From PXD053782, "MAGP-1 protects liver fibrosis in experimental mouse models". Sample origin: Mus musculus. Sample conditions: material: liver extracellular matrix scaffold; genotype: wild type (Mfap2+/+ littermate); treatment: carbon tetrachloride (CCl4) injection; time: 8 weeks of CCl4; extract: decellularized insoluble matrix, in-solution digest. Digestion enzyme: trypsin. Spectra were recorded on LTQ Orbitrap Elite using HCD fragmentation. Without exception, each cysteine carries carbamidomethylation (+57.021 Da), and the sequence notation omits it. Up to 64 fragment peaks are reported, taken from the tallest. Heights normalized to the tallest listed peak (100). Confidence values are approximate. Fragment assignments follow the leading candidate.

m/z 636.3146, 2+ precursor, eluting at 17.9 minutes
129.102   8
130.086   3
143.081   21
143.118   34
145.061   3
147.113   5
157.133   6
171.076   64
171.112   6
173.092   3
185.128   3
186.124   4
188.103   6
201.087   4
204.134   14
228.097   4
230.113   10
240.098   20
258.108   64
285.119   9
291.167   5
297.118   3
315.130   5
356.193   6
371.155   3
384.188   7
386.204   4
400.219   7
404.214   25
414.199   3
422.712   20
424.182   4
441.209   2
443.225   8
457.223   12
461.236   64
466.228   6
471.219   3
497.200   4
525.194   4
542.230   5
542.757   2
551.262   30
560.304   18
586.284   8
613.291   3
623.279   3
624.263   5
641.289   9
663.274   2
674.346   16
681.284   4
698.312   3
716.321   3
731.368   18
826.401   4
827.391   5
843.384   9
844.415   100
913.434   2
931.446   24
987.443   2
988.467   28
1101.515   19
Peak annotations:
y1: 147.113
y2: 204.134
y3: 291.167
y4: 404.214
y5: 461.236
y6: 560.304
y7: 674.346
y8: 731.368
y9: 844.415
y9++: 422.712
y10: 931.446
y10++: 466.228
y11: 988.467
y12: 1101.515
y12++: 551.262
b2: 171.112
y1-H2O: 129.102
y1-NH3: 130.086
y2-H2O: 186.124
y4-H2O: 386.204
y5-H2O: 443.225
y9-H2O: 826.401
y9-NH3: 827.391
y9-NH3++: 414.199
y10-H2O: 913.434
y10-H2O++: 457.223
a2: 143.118
P[Oxidation]G-CO internal: 143.081
GS internal: 145.061
P[Oxidation]G internal: 171.076
SP[Oxidation]-CO internal: 173.092
SP[Oxidation] internal: 201.087
P[Oxidation]GS-H2O internal: 240.098
P[Oxidation]GS internal: 258.108
P[Oxidation]GN internal: 285.119
GSP[Oxidation]G internal: 315.130
P[Oxidation]GSP[Oxidation] internal: 371.155
P[Oxidation]GNV internal: 384.188
P[Oxidation]GNVG internal: 441.209
Peptide candidates:
1) GLP[Oxidation]GSP[Oxidation]GNVGP[Oxidation]SGK (probable)
Mods: oxidation on P3, oxidation on P6 and oxidation on P11; Calculated monoisotopic mass: 1270.6153 Da; Intensity explained: 85%; Bond coverage: 12 of 13; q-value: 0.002; Protein match: Collagen alpha-2(I) chain (Col1a2, Q01149); Protein positions: 457-470; Taxon: Mus musculus; Order not shown by the fragments: G1-L2